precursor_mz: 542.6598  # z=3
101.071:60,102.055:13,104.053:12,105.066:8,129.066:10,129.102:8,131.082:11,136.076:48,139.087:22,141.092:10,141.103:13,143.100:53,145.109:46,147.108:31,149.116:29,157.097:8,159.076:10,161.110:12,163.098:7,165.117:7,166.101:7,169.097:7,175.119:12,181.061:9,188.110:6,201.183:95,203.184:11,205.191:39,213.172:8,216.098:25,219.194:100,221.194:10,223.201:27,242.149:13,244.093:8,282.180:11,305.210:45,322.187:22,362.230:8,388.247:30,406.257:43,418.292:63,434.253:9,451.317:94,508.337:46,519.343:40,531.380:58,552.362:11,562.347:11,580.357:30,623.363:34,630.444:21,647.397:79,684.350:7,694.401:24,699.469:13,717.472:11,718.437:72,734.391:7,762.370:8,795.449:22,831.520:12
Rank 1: [+304.2054]-TLQALTNEK[+304.2054]
Confidence in the match: 99%
Chemical formula: C57[13C]14H124N18[15N]2O22
Monoisotopic mass: 1624.9609 Da
Share of listed intensity explained: 33%
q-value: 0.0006
Order not shown by the fragments: none
Identified fragments: imm(Q) = 101.071, imm(E) = 102.055, whole tag = 305.210, b1 = 406.257, y1 = 451.317, b2 = 519.343, y2-H2O = 562.347, y2 = 580.357, b3 = 647.397, y3 = 694.401, b4 = 718.437, y4 = 795.449, b5 = 831.520

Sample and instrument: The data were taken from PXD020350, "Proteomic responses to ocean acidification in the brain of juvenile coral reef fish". The sample was sourced from Acanthochromis polyacanthus. Experimental condition: material: whole brain; time: juvenile, 5 weeks old; extract: protein, tryptic peptides, SCX fractionated; mixed channels: control and elevated CO2 (short-term, long-term, inter-generational) for sensitive and tolerant parental phenotypes. Protease for the digest: trypsin. The experiment used Q Exactive HF as its mass spectrometer.